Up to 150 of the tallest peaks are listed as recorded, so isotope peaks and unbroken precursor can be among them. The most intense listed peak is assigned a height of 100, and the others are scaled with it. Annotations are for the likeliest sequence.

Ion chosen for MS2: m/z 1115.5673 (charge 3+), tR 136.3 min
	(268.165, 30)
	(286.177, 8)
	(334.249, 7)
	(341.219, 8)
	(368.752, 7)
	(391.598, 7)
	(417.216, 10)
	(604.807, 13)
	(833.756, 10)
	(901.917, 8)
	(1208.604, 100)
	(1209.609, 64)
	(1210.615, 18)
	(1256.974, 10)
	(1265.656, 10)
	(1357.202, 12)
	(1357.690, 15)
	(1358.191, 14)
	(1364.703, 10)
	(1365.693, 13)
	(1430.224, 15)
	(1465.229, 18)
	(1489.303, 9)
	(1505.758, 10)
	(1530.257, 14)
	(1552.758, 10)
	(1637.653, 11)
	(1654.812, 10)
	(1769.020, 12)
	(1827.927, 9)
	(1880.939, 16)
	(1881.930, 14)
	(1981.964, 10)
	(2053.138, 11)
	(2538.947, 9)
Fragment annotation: y11 (1208.604), y11^2 (604.807), y13 +GV (1364.703), y15 +GM (1552.758), y18 +LNT (1880.939), y26^2 (1357.202), y30^2 (1530.257), b3 +ITA (286.177), b4 +M (417.216), b14 (1365.693), b3-H2O (268.165), y11 isotope (1209.609), y11 2nd isotope (1210.615), y18 isotope (1881.930)
Match: ITAMAGSPSPLTTHVLNTGMGVPGSNMALSLYR
Assignment confidence: fairly high, 90%
Chemical formula: C144H238N40O45S3
Share of listed intensity explained: 60%
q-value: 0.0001
Species: Sparus aurata
Residues the ladder does not order: I1-A3, A5-S7, P8-H14, L16-T18, G19-M20, G21-V22, P23-R33

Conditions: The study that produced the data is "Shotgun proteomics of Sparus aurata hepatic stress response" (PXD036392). Sample origin: Sparus aurata. Experimental condition: material: liver; trial: overcrowding; time: 54 days. The protease used was trypsin. Measured on Q Exactive.